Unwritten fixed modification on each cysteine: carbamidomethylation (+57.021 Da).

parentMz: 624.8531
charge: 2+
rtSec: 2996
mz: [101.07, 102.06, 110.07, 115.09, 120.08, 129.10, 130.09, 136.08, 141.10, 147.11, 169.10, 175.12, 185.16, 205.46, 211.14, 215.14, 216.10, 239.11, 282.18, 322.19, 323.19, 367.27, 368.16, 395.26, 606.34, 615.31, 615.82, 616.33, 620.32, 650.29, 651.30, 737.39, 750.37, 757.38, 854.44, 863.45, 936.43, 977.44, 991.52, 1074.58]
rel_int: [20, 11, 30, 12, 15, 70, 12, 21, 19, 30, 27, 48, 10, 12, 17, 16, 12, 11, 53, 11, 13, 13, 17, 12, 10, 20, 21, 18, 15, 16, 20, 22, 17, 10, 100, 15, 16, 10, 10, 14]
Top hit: APIIPHSGSIEK (confident)
Molecular formula: C56H93N15O17; Monoisotopic mass: 1247.6874 Da; Matched intensity: 50%; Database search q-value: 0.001; Taxon: Homo sapiens; Measured neutral mass: 1247.692 Da; Order taken from the database: A1-P2, S7-E11
Peak annotations:
- 147.11: y1
- 620.32: y6
- 757.38: y7
- 854.44: y8
- 169.10: b2
- 282.18: b3
- 395.26: b4
- 129.10: y1-H2O
- 130.09: y1-NH3
- 141.10: a2
- 367.27: a4
- 616.33: parent-NH3++
- 102.06: immonium E
- 110.07: immonium H

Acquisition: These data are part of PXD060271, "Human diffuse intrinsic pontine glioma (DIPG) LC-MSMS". Organism(s): Homo sapiens. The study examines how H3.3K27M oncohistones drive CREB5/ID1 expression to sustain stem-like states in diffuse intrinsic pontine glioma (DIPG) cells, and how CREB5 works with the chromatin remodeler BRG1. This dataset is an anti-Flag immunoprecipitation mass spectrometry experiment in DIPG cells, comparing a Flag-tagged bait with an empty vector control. Sample conditions: material: cells; extract: anti-Flag immunoprecipitation. For digestion, trypsin was used. Fragmentation was carried out by HCD, with Q Exactive HF as the instrument.